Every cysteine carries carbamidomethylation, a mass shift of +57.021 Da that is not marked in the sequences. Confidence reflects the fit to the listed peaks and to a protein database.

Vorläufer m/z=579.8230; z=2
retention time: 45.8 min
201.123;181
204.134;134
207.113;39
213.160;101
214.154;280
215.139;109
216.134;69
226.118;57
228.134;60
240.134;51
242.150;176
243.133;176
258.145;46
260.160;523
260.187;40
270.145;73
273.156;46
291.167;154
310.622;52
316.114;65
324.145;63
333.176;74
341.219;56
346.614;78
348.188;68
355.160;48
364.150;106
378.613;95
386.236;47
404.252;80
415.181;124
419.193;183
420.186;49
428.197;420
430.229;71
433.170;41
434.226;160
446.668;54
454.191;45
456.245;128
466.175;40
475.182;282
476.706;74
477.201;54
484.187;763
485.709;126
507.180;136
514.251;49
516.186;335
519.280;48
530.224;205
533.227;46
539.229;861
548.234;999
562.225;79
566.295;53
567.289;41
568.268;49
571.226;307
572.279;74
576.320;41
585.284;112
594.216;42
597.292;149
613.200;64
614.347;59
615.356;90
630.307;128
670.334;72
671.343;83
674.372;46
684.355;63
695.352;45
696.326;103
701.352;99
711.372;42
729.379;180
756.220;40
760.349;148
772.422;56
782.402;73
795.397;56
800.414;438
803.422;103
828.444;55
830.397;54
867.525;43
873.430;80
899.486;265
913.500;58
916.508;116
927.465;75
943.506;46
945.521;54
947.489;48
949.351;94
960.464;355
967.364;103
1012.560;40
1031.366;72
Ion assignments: 216.134 = b2+; 242.150 = y2-H2O+; 243.133 = y2-NH3+; 260.160 = y2+; 341.219 = y3-H2O+; 430.229 = b4+; 630.307 = b6+; 711.372 = b7-H2O+; 729.379 = b7+; 772.422 = a8+; 782.402 = b8-H2O+; 800.414 = b8+; 899.486 = b9+; 943.506 = y9+; 1012.560 = b10+
Candidates, best first:
#1 SKVDEAVAVLQ (confidence 99%)
PTMs: none
Elemental formula: C50H87N13O18
Monoisotopic mass: 1157.6292 Da
Error: +1.9 ppm
Intensity explained: 18%
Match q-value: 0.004
Termini: one end was not made by the enzyme
Stretches of unproven order: S1-K2, V3-D4, E5-A6

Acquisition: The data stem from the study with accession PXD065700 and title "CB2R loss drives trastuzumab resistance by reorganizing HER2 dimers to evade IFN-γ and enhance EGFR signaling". Organism(s): Homo sapiens. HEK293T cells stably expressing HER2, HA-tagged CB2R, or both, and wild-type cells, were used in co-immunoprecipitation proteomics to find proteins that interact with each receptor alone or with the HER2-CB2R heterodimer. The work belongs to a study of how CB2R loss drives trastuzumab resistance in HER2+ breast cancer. The proteins underwent trypsin digestion. Peptides were fragmented with HCD and the spectra were recorded on Q Exactive.